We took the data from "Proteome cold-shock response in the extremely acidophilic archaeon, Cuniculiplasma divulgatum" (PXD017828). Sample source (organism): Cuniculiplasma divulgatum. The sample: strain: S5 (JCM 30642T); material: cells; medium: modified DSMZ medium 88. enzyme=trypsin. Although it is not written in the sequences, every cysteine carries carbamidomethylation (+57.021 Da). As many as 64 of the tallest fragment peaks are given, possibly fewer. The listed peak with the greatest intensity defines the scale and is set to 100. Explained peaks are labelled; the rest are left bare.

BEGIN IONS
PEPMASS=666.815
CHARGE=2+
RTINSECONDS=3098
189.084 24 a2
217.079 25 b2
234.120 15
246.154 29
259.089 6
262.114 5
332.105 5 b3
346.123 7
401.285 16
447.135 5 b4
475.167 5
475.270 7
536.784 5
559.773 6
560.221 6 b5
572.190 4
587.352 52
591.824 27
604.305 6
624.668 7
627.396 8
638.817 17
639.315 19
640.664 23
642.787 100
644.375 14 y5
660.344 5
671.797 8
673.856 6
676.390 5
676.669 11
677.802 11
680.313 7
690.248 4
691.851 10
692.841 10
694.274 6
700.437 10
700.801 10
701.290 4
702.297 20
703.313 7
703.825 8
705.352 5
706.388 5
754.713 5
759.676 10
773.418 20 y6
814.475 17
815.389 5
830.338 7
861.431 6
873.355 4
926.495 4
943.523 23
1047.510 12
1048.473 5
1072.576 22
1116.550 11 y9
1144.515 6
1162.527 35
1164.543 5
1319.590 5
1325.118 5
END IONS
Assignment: SEDDLELENIR (confidence 0.90)
PTMs: none; Elemental formula: C54H89N15O24; Monoisotopic mass: 1331.6205 Da; Intensity explained: 14%; Cleavages seen: 5 of 10; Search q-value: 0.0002; Source protein: Thiol-disulfide isomerase or thioredoxin (CPM_0859, A0A1N5UA86); Protein's organism: Cuniculiplasma divulgatum